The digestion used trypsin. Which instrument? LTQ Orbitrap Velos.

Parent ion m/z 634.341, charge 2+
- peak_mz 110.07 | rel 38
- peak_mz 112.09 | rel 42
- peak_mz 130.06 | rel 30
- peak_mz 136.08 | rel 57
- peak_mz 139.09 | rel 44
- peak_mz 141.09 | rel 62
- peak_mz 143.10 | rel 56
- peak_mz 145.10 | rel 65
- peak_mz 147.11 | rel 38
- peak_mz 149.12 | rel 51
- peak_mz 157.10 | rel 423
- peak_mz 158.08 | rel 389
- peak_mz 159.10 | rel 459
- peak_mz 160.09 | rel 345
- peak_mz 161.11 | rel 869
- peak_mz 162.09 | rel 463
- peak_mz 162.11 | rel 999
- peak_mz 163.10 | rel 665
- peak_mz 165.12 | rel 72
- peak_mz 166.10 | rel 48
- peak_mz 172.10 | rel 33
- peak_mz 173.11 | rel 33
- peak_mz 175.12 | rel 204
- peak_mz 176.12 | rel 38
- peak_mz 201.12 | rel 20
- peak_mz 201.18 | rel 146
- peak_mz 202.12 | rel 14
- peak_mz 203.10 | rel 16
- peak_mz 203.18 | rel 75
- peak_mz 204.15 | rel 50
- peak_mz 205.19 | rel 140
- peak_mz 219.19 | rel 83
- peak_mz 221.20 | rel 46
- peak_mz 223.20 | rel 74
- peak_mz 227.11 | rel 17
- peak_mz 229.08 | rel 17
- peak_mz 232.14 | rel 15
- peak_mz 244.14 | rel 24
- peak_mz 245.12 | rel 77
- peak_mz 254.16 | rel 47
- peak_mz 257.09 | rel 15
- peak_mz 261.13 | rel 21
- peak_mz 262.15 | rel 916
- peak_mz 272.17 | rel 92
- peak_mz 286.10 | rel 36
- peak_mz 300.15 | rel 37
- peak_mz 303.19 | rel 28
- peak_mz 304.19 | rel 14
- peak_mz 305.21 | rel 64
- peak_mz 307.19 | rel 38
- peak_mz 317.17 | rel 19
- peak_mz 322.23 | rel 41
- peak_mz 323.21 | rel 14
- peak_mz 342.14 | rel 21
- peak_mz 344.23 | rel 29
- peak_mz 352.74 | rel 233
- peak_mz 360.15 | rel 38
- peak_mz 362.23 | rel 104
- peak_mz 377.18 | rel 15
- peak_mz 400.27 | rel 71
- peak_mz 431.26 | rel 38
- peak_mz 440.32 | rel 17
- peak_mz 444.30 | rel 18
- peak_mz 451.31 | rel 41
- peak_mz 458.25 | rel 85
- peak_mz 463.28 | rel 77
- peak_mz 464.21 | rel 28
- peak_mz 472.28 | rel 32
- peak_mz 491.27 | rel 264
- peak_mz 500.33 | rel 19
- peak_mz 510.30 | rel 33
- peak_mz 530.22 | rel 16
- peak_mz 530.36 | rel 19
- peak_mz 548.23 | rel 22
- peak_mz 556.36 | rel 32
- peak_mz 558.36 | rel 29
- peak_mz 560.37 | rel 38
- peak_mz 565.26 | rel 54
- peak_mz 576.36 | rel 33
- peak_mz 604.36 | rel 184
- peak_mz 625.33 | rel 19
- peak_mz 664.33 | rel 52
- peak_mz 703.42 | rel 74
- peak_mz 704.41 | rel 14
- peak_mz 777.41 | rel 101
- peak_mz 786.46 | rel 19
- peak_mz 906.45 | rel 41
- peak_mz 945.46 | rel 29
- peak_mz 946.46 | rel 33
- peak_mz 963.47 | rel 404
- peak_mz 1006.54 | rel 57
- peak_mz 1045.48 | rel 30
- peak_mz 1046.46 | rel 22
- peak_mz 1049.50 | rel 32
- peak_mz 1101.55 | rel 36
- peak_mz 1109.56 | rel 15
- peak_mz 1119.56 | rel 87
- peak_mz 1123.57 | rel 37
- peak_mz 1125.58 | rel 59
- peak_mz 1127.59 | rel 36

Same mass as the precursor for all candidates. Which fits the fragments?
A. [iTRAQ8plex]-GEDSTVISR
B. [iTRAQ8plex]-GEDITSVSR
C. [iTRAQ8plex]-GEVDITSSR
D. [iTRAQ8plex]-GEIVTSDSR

Option D, [iTRAQ8plex]-GEIVTSDSR. Series b and y, matched ions: 7 for A, 7 for B, 7 for C and 13 for D.

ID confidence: firm, 99%
Ions assigned: 262.15 -> y2 | 491.27 -> b2 | 175.12 -> y1 | 604.36 -> b3 | 362.23 -> b1 | 777.41 -> y7 | 463.28 -> a2 | 245.12 -> y2-NH3 | 703.42 -> b4 | 1006.54 -> b7 | 565.26 -> y5 | 664.33 -> y6 | 112.09 -> Imm-R-NH3 | 906.45 -> y8 | 360.15 -> y3-NH3 | 576.36 -> a3 | 464.21 -> y4 | 244.14 -> y2-H2O | 548.23 -> y5-NH3 | 786.46 -> b5-H2O | 625.33 -> precursor-H2O 2+ | 377.18 -> y3